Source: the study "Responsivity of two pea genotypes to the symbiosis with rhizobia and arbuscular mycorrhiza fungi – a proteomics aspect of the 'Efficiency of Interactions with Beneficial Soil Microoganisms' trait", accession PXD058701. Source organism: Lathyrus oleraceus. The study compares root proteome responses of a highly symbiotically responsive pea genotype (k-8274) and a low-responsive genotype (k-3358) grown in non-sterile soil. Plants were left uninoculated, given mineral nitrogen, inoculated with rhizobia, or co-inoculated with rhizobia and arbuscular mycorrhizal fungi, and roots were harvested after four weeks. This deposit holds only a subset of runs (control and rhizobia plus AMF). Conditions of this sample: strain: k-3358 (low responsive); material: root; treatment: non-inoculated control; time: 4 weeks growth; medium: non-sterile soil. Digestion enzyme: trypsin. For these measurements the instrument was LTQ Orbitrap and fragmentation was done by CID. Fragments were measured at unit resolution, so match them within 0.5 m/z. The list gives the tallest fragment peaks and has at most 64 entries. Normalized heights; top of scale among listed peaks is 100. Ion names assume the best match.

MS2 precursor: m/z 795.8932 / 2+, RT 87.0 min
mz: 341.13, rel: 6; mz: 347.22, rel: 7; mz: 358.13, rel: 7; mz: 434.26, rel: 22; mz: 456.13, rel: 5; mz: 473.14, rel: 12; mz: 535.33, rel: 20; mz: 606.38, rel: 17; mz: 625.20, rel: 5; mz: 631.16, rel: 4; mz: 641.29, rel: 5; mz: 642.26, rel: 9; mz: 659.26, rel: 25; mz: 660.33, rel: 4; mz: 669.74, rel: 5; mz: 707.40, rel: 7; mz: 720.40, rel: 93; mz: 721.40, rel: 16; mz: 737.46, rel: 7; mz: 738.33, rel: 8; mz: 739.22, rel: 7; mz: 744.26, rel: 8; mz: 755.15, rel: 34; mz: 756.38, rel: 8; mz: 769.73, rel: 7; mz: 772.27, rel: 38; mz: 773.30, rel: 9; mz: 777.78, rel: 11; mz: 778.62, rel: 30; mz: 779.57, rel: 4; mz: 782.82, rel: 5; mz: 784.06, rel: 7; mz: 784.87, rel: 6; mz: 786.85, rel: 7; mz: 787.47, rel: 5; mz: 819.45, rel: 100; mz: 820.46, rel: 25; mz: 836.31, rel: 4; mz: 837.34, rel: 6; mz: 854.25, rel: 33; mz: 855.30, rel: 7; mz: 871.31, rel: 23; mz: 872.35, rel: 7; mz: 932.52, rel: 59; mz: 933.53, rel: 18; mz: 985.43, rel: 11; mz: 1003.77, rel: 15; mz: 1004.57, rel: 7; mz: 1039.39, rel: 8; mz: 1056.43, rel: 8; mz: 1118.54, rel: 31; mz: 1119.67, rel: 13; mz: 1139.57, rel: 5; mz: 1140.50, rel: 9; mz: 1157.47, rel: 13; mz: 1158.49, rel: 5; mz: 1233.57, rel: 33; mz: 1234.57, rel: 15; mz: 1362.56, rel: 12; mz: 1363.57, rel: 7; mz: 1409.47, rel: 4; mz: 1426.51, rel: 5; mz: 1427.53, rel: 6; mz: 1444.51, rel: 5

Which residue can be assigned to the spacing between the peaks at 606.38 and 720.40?
gap=114.02; residue=asparagine (N); residue mass=114.04

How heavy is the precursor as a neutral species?
Using (m/z − 1.00728) × 2, the mass is 1589.772 Da.

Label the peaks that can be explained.
347.22 [y3 +SIK], 434.26 [y4 +S], 535.33 [y5 +T], 606.38 [y6 +A], 720.40 [y7 +N], 819.45 [y8 +V], 932.52 [y9 +I], 1118.54 [y10 +W], 1233.57 [y11 +D], 1362.56 [y12 +E], 358.13 [b3 +NNE], 473.14 [b4 +D], 659.26 [b5 +W], 772.27 [b6 +I], 871.31 [b7 +V], 985.43 [b8 +N], 1056.43 [b9 +A], 1157.47 [b10 +T], 1444.51 [b13 +SSI], 341.13 [b3-17], 456.13 [b4-17], 641.29 [b5-18], 642.26 [b5-17], 1039.39 [b9-17], 1139.57 [b10-18], 1140.50 [b10-17], 1427.53 [b13-17], 631.16 [a5], 744.26 [a6], 786.85 [precursor-18^2], 660.33 [b5 isotope], 721.40 [y7 isotope], 773.30 [b6 isotope], 820.46 [y8 isotope], 872.35 [b7 isotope], 933.53 [y9 isotope], 1119.67 [y10 isotope], 1158.49 [b10 isotope], 1234.57 [y11 isotope], 1363.57 [y12 isotope]

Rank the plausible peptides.
NNEDWIVNATSSIK
Match confidence: firm

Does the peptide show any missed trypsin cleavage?
None present.

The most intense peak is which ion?
The m/z 819.45 peak is y8, meaning the last 8 residues (VNATSSIK), charge 1+.

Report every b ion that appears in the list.
b3, b4, b5, b6, b7, b8, b9, b10 and b13.

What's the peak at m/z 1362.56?
m/z 1362.56 represents y12, namely the last 12 residues (EDWIVNATSSIK), charge 1+.